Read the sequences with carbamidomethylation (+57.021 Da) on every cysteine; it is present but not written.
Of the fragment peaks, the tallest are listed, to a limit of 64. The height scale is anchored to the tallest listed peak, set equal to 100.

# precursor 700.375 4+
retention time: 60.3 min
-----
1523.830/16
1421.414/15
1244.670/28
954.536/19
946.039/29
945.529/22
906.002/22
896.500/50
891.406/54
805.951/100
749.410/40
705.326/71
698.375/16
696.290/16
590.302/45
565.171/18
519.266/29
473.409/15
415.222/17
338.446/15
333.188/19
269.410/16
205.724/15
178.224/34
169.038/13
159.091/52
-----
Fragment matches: y3 (333.188), y4 (519.266), y5 (590.302), y6 (705.326), y7 (891.406), b12 (1244.670), b15(2+) (749.410), b16(2+) (805.951), b19(2+) (954.536), b19-H2O(2+) (945.529), immonium W (159.091), b19-H2O(2+)+i (946.039)
Ranking:
#1 AEALLALHRPGDPGVLPTVWDAWSAR [0.90]
Formula: C128H196N36O35
Calculated mass: 2797.4664 Da
Explained intensity: 65%
Backbone bonds with an ion: 8 of 25
Measured neutral mass: 2797.471 Da

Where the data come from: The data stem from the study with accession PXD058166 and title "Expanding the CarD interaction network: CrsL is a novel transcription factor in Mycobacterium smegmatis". Sample: Mycolicibacterium smegmatis. enzyme=trypsin. Acquired on Orbitrap Fusion Lumos with HCD.